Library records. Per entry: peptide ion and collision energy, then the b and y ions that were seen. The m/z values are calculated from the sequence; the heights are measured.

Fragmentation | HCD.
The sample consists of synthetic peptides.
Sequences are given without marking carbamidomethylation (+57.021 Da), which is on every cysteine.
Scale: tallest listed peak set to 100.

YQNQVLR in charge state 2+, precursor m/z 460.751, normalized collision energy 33
BEGIN PEAKS
175.119 <29%> [y1]
288.203 <13%> [y2]
292.129 <19%> [b2]
379.219 <4%> [y6²⁺]
387.271 <10%> [y3]
515.330 <11%> [y4]
629.373 <100%> [y5]
757.432 <18%> [y6]
END PEAKS

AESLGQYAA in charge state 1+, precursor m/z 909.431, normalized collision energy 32
BEGIN PEAKS
161.092 <11%> [y2]
201.087 <75%> [b2]
288.119 <100%> [b3]
324.155 <32%> [y3]
401.203 <18%> [b4]
458.225 <21%> [b5]
586.283 <23%> [b6]
749.346 <29%> [b7]
END PEAKS

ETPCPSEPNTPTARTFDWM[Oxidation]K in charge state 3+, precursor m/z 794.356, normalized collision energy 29
BEGIN PEAKS
147.113 <3%> [y1]
231.098 <5%> [b2]
294.148 <4%> [y2]
480.228 <10%> [y3]
488.181 <3%> [b4]
634.808 <2%> [y10²⁺]
742.354 <1%> [y12²⁺]
790.880 <27%> [y13²⁺]
855.401 <5%> [y14²⁺]
898.917 <5%> [y15²⁺]
947.444 <100%> [y16²⁺]
1027.459 <8%> [y17²⁺]
1075.985 <12%> [y18²⁺]
1268.609 <4%> [y10]
1580.753 <2%> [y13]
END PEAKS

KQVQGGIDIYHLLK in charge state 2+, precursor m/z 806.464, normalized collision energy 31
BEGIN PEAKS
147.113 <13%> [y1]
257.161 <18%> [b2]
260.197 <21%> [y2]
356.229 <28%> [b3]
373.281 <25%> [y3]
413.725 <3%> [b8²⁺]
470.267 <3%> [b9²⁺]
484.288 <7%> [b4]
510.340 <30%> [y4]
541.309 <3%> [b5]
551.798 <2%> [b10²⁺]
598.331 <6%> [b6]
620.328 <100%> [b11²⁺]
628.854 <2%> [y11²⁺]
673.403 <20%> [y5]
676.870 <65%> [b12²⁺]
678.388 <4%> [y12²⁺]
711.415 <8%> [b7]
733.412 <43%> [b13²⁺]
742.417 <17%> [y13²⁺]
786.487 <21%> [y6]
826.442 <17%> [b8]
901.514 <15%> [y7]
939.526 <13%> [b9]
1014.598 <4%> [y8]
1071.620 <12%> [y9]
1102.589 <48%> [b10]
1128.641 <51%> [y10]
1239.648 <42%> [b11]
1256.700 <28%> [y11]
1352.732 <8%> [b12]
1355.768 <59%> [y12]
1465.816 <2%> [b13]
1483.827 <8%> [y13]
END PEAKS

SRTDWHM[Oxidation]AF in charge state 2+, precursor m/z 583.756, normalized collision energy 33
BEGIN PEAKS
166.086 <9%> [y1]
237.123 <5%> [y2]
244.140 <4%> [b2]
384.159 <9%> [y3]
392.180 <100%> [b6²⁺]
460.215 <56%> [b4]
465.698 <68%> [b7²⁺]
501.217 <20%> [b8²⁺]
521.218 <5%> [y4]
646.294 <24%> [b5]
783.353 <40%> [b6]
END PEAKS

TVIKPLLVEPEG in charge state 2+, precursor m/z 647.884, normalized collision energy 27
BEGIN PEAKS
201.123 <8%> [b2]
205.082 <6%> [y2]
302.135 <100%> [y3]
314.207 <3%> [b3]
383.265 <1%> [b7²⁺]
431.177 <5%> [y4]
432.799 <1%> [b8²⁺]
442.302 <1%> [b4]
497.321 <1%> [b9²⁺]
530.246 <1%> [y5]
539.355 <1%> [b5]
545.847 <1%> [b10²⁺]
547.826 <1%> [y10²⁺]
597.361 <1%> [y11²⁺]
610.368 <1%> [b11²⁺]
643.330 <1%> [y6]
652.439 <1%> [b6]
765.523 <4%> [b7]
853.467 <1%> [y8]
864.592 <7%> [b8]
981.562 <1%> [y9]
993.634 <21%> [b9]
1094.646 <2%> [y10]
END PEAKS

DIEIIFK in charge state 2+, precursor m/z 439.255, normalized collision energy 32
BEGIN PEAKS
147.113 <27%> [y1]
229.118 <28%> [b2]
260.678 <1%> [y4²⁺]
294.181 <100%> [y2]
358.161 <12%> [b3]
381.742 <1%> [y6²⁺]
407.265 <36%> [y3]
471.245 <2%> [b4]
520.349 <24%> [y4]
649.392 <83%> [y5]
762.476 <1%> [y6]
END PEAKS

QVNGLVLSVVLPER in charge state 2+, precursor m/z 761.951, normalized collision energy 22
BEGIN PEAKS
175.119 <14%> [y1]
228.134 <15%> [b2]
401.214 <100%> [y3]
512.283 <17%> [b5]
514.298 <42%> [y4]
611.351 <15%> [b6]
613.367 <42%> [y5]
712.435 <13%> [y6]
799.467 <88%> [y7]
912.551 <85%> [y8]
1011.620 <66%> [y9]
1122.688 <17%> [b11]
1295.768 <55%> [y12]
END PEAKS

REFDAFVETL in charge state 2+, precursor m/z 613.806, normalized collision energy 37
BEGIN PEAKS
132.102 <41%> [y1]
233.150 <56%> [y2]
433.214 <6%> [b7²⁺]
433.219 <6%> [b3]
548.246 <46%> [b4]
619.283 <40%> [b5]
766.352 <100%> [b6]
865.420 <33%> [b7]
994.463 <41%> [b8]
END PEAKS

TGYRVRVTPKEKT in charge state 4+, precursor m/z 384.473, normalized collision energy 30
BEGIN PEAKS
120.066 <17%> [y1]
159.076 <4%> [b2]
248.160 <8%> [y2]
278.164 <1%> [b7³⁺]
301.679 <5%> [y5²⁺]
311.847 <6%> [b8³⁺]
353.217 <2%> [y9³⁺]
367.209 <8%> [b6²⁺]
377.203 <10%> [y3]
386.896 <2%> [b10³⁺]
405.251 <1%> [y10³⁺]
416.743 <10%> [b7²⁺]
429.910 <8%> [b11³⁺]
459.605 <4%> [y11³⁺]
467.267 <65%> [b8²⁺]
472.609 <48%> [b12³⁺]
478.241 <1%> [b4]
478.612 <100%> [y12³⁺]
479.788 <1%> [y8²⁺]
505.298 <5%> [y4]
515.793 <2%> [b9²⁺]
529.322 <12%> [y9²⁺]
579.841 <27%> [b10²⁺]
602.351 <6%> [y5]
644.362 <17%> [b11²⁺]
END PEAKS